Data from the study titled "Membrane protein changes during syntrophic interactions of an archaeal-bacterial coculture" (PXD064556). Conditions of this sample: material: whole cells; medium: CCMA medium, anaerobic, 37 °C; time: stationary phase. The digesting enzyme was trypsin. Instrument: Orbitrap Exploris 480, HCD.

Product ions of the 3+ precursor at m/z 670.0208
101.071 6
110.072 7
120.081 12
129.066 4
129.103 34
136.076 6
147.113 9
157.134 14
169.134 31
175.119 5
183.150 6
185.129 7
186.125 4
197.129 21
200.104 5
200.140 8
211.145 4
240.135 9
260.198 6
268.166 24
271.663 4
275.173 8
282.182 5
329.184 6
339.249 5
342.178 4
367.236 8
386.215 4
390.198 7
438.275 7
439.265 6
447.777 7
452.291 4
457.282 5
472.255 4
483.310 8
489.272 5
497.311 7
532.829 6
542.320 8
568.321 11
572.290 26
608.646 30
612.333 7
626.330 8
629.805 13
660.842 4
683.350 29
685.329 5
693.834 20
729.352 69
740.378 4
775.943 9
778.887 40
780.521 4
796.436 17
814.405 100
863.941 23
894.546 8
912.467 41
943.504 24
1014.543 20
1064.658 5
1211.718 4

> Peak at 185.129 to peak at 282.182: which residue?
The separation is 97.053, consistent with proline (P) at residue mass 97.053.

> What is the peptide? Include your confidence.
ALPVAVAQDAGVGMADRPGGR
Match confidence: very high

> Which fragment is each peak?
175.119 y1+ +R | 386.215 y4+ +PGG | 542.320 y5+ +R | 271.663 y5++ | 572.290 y12++ | 629.805 y13++ +D | 693.834 y14++ +Q | 729.352 y15++ +A | 778.887 y16++ +V | 814.405 y17++ +A | 863.941 y18++ +V | 912.467 y19++ +P | 608.646 y19+++ | 185.129 b2+ +AL | 282.182 b3+ +P | 452.291 b5+ +VA | 157.134 a2+ | 129.066 int(AG) | 169.134 int(PV-CO) | 183.150 int(LP-CO) | 197.129 int(PV) | 200.104 int(AQ) | 211.145 int(LP) | 268.166 int(PVA) | 367.236 int(PVAV) | 438.275 int(PVAVA) | 101.071 Imm-Q